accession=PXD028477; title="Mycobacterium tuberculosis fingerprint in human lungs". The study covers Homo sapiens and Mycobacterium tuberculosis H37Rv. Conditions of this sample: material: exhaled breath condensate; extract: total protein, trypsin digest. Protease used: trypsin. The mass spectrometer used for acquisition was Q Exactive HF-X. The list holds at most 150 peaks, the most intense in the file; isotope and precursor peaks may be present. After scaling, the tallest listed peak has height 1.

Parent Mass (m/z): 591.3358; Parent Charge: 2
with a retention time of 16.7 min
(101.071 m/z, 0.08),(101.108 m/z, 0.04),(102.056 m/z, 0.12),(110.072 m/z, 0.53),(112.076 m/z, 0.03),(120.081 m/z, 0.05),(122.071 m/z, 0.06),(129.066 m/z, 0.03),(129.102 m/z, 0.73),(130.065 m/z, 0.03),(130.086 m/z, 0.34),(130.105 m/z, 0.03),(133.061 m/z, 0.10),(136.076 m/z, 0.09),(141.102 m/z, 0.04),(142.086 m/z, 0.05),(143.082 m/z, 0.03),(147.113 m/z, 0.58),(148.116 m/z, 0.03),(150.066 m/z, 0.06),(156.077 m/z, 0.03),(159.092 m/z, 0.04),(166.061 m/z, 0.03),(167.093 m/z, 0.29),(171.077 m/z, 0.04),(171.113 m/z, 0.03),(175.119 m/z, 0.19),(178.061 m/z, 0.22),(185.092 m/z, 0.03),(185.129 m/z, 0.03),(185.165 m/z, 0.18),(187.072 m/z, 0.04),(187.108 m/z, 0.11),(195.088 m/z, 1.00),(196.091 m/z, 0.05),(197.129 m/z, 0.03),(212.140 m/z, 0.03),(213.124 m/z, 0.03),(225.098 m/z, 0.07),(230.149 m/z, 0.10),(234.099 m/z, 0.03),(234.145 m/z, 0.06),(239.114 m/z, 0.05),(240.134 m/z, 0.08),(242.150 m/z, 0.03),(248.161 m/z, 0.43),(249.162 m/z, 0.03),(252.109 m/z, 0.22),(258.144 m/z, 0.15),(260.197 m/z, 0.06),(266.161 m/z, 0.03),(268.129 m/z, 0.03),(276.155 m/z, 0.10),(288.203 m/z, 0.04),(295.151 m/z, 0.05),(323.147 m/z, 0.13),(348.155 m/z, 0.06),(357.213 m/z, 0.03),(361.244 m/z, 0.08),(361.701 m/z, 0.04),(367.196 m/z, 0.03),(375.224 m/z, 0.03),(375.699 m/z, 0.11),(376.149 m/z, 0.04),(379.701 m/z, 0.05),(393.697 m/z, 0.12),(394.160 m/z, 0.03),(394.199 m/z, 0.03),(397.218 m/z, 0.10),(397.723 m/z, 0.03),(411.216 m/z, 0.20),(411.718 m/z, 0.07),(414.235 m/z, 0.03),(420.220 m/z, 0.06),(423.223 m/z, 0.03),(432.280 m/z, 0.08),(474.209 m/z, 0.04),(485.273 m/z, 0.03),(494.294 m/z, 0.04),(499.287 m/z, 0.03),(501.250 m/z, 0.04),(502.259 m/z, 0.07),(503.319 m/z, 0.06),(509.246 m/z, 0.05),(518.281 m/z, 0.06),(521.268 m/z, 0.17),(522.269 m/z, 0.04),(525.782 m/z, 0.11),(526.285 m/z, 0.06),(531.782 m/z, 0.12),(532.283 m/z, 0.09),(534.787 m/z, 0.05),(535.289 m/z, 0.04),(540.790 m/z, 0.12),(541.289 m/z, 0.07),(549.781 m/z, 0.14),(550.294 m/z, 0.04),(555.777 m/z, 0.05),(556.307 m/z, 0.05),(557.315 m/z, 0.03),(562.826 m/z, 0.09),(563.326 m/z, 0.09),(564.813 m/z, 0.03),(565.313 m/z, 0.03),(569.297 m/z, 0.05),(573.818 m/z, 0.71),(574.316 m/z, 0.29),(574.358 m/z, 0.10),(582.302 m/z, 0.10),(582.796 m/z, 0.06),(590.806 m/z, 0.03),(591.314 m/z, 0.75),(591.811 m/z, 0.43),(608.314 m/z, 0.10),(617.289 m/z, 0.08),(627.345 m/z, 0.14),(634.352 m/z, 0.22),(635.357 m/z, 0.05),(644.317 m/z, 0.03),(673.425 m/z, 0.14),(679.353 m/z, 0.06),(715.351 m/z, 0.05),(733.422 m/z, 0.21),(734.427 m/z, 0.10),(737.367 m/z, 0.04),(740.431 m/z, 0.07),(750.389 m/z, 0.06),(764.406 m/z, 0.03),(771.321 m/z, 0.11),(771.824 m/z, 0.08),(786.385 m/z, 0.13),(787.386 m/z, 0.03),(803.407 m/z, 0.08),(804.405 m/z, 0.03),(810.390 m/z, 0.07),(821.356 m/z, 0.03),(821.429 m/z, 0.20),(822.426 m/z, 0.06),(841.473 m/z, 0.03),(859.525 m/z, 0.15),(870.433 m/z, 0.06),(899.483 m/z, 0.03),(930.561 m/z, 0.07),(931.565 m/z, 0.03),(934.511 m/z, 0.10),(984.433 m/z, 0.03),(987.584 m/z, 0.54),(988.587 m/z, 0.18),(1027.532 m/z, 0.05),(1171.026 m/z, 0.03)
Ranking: {"GHGAK[+58.0055]VAAALTK": "75%", "other": "25%"}
Measured neutral mass: 1180.657 Da
Peaks accounted for: 195.088 (b(2)) | 129.102 (y(1)-H2O) | 147.113 (y(1)) | 987.584 (y(10)) | 110.072 (imm H) | 248.161 (y(2)) | 130.086 (y(1)-NH3) | 167.093 (a(2)) | 252.109 (b(3)) | 821.429 (b(9)) | 411.216 (b(9)++) | 988.587 (y(10) iso1) | 258.144 (internal AK[+58.0055]) | 859.525 (y(8)) | 673.425 (y(7)) | 323.147 (b(4)) | 375.699 (b(8)++) | 230.149 (y(2)-H2O) | 574.358 (y(6)) | 934.511 (b(10)) | 608.314 (b(6)) | 562.826 (y(11)++) | 563.326 (y(11)++ iso1) | 432.280 (y(4)) | 101.071 (internal GA-CO) | 361.244 (y(3)) | 930.561 (y(9)) | 411.718 (b(9)++ iso1) | 750.389 (b(8)) | 822.426 (b(9) iso1) | 518.281 (b(11)++) | 679.353 (b(7)) | 503.319 (y(5)) | 295.151 (a(4)) | 196.091 (b(2) iso1) | 509.246 (b(5)) | 494.294 (y(10)++) | 101.108 (imm K) | 130.105 (y(1)-H2O iso1) | 242.150 (internal VAA) | 931.565 (y(9) iso1) | 234.099 (b(3)-H2O) | 357.213 (internal AK[+58.0055]V) | 171.113 (internal VA) | 129.066 (internal GA) | 148.116 (y(1) iso1) | 414.235 (internal GAK[+58.0055]V) | 185.129 (internal AL) | 143.082 (internal AA) | 249.162 (y(2) iso1)